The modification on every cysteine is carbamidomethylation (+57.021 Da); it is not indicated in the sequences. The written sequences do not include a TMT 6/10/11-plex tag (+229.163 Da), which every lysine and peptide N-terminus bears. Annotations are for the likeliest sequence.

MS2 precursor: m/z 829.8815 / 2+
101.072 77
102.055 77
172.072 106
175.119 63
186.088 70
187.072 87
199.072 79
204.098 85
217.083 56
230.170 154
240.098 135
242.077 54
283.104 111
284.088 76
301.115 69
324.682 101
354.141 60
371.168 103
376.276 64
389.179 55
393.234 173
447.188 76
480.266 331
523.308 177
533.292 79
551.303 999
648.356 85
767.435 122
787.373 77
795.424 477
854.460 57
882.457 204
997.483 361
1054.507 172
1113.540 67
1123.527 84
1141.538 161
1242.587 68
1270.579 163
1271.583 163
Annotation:
- y2 +NA, 204.098
- y4 +QG, 389.179
- b1 +Y, 393.234
- b2 +S, 480.266
- b3 +A, 551.303
- b4 +P, 648.356
- b5 +F, 795.424
- b6 +S, 882.457
- b7 +D, 997.483
- b8 +G, 1054.507
- b9 +S, 1141.538
- b10 +E, 1270.579
- y2-H2O, 186.088
- y2-NH3, 187.072
- y4-H2O, 371.168
- b3-H2O, 533.292
- b9-H2O, 1123.527
- a3, 523.308
- a6, 854.460
- a9, 1113.540
- a10, 1242.587
- int(GN), 172.072
- int(SE-H2O), 199.072
- int(SE), 217.083
- int(PFSD), 447.188
- imm. Q, 101.072
- imm. E, 102.055
- whole tag, 230.170
- b10 isotope, 1271.583
Peptide call: YSAPFSDGSEQGNA (almost certain)
Modifications: only the fixed ones | Calculated mass: 1657.7423 Da | Precursor error: +3.7 ppm | Share of listed intensity explained: 84% | Bond coverage: 11 of 13 | Protein match: Pregnancy zone protein (Pzp, Q61838) | Observed mass: 1657.748 Da | Order taken from the database: Q11-G12, N13-A14

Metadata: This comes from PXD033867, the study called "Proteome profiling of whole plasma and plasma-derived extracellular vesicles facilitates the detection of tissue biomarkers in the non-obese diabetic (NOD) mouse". Sample source (organism): Mus musculus. Sample conditions: strain: NOD; fraction: HiRIEF fraction 01. For digestion, trypsin was used. Spectra were acquired by HCD fragmentation; the instrument was Q Exactive HF.